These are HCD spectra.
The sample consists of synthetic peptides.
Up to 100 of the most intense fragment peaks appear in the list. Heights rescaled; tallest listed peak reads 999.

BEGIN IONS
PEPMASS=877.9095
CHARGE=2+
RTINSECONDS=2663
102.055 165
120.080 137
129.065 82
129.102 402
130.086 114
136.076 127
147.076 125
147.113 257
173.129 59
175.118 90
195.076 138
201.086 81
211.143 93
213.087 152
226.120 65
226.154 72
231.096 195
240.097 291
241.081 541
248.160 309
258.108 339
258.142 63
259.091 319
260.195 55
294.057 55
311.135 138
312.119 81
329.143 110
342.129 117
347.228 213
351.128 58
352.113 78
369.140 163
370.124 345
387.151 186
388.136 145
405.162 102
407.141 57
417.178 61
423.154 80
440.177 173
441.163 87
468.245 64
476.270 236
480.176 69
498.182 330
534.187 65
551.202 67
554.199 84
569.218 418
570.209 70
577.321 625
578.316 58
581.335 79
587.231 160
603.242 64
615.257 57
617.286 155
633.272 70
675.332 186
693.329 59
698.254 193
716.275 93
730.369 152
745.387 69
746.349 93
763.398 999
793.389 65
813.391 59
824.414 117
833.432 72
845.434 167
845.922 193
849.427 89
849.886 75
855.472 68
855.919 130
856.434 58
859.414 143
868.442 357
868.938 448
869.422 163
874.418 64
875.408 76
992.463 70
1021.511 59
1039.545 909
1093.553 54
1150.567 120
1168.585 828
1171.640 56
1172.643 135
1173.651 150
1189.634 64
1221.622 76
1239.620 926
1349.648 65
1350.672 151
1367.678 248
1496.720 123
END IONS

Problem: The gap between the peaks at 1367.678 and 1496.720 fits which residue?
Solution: The residue mass of glutamate (E) is 129.043, which matches the gap of 129.042.

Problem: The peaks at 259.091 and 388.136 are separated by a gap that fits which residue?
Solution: Gap 129.045: glutamate (E), residue mass 129.043.

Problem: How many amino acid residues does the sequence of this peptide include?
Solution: 14 amino acid residues.

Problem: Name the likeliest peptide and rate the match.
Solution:
1. EEEQAEYLWTEVTK (99%)

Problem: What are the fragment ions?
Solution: a_1 = 102.055; y_1-H2O = 129.102; y_1-NH3 = 130.086; imm. Y = 136.076; y_1 = 147.113; internal AE = 201.086; a_2 = 231.096; internal EQ-H2O = 240.097; b_2-H2O = 241.081; y_2 = 248.160; internal EQ = 258.108; b_2 = 259.091; internal EQA-H2O = 311.135; internal EQA = 329.143; y_3 = 347.228; internal EEQ-H2O = 369.140; b_3-H2O = 370.124; internal EEQ = 387.151; b_3 = 388.136; internal WTE = 417.178; y_4 = 476.270; b_4-H2O = 498.182; b_5-H2O = 569.218; b_5-NH3 = 570.209; y_5 = 577.321; b_5 = 587.231; y_11-H2O²⁺ = 675.332; b_6-H2O = 698.254; b_6 = 716.275; y_6-H2O = 745.387; y_6 = 763.398; y_13²⁺ = 813.391; y_8 = 1039.545; y_9-H2O = 1150.567; y_9 = 1168.585; y_10-H2O = 1221.622; y_10 = 1239.620; y_11-NH3 = 1350.672; y_11 = 1367.678; y_12 = 1496.720

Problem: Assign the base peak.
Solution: The signal at m/z 763.398 is annotated y_6: the last 6 residues (WTEVTK), charge 1+.

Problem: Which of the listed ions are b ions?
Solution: b2, b3, b5 and b6.

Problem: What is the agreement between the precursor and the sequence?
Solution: A theoretical m/z of 877.9096 puts the error at -0.1 ppm.

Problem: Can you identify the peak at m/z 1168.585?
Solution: It is y_9 at m/z 1168.585: the last 9 residues (EYLWTEVTK), charge 1+.